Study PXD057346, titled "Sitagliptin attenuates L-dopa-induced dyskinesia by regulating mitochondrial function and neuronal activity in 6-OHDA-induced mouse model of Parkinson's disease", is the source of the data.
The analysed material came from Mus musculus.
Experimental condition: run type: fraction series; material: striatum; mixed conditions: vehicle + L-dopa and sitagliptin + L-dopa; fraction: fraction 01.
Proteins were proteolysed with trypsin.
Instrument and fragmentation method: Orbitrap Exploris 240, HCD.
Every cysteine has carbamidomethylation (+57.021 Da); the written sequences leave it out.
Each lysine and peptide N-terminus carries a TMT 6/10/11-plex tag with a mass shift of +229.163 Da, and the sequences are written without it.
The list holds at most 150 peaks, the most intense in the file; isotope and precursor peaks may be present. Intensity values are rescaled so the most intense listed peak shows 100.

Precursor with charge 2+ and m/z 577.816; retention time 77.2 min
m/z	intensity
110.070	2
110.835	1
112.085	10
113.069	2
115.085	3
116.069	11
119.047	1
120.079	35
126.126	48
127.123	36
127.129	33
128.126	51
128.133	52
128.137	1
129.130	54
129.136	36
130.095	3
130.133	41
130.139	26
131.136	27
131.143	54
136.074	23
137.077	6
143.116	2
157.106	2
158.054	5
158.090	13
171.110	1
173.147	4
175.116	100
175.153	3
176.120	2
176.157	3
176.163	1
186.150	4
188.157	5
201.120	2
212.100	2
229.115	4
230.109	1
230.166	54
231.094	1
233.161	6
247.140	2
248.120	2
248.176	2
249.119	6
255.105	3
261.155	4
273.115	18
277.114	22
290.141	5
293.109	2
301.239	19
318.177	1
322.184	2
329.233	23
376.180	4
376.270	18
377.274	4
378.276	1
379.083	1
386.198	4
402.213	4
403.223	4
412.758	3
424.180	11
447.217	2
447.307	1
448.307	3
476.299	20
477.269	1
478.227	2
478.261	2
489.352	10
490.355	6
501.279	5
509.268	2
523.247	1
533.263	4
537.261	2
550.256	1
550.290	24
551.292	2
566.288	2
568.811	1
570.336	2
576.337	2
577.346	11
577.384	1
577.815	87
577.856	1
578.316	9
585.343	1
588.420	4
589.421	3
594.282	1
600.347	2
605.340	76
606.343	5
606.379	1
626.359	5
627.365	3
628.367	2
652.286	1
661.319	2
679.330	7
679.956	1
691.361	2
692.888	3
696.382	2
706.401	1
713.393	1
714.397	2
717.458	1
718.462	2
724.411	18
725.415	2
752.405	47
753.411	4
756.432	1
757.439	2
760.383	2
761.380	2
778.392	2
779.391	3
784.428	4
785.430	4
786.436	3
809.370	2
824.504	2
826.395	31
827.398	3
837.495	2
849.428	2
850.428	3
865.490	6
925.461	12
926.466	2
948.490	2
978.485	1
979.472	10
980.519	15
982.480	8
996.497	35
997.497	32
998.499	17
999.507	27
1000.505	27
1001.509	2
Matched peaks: y1 +R (175.116), y2 +D (290.141), y3 +I (403.223), y4 +F (550.290), y5 +E (679.330), y6 +F (826.395), b1 +V (329.233), b2 +F (476.299), b3 +E (605.340), b4 +F (752.405), b5 +I (865.490), b6 +D (980.519), y1-H2O (157.106), y1-NH3 (158.090), y2-NH3 (273.115), y3-NH3 (386.198), y4-NH3 (533.263), y5-H2O (661.319), y6-NH3 (809.370), a1 (301.239), a2 (448.307), a4 (724.411), a5 (837.495), precursor-H2O^2 (568.811), precursor^2 (577.815), int. ID-CO (201.120), int. ID (229.115), int. FI-CO (233.161), int. FE-CO (249.119), int. FI (261.155), int. FE (277.114), int. FID (376.180), int. FEF (424.180), int. FEFI (537.261), immonium R-NH3 (112.085), immonium F (120.079), whole tag (230.166), tag reporter (126.126), tag reporter (127.123), tag reporter (127.129), tag reporter (128.126), tag reporter (128.133), tag reporter (128.137), tag reporter (129.130), tag reporter (129.136), tag reporter (130.133), tag reporter (130.139), tag reporter (131.136), tag reporter (131.143), y1+i (176.120), y4+i (551.292), precursor^2+i (578.316), b3+i (606.343), a4+i (725.415), b4+i (753.411), y6+i (827.398)
Best candidate: VFEFIDR
Confidence: secure
Other candidates: none found
PTMs: only the fixed ones
Chemical formula: C52[13C]4H84N11[15N]O14
Calculated monoisotopic mass: 1153.6334 Da
Source protein: ABC-type oligopeptide transporter ABCB9 (Abcb9, Q9JJ59)
Taxon: Mus musculus
Precursor neutral mass: 1153.617 Da
Order not shown by the fragments: none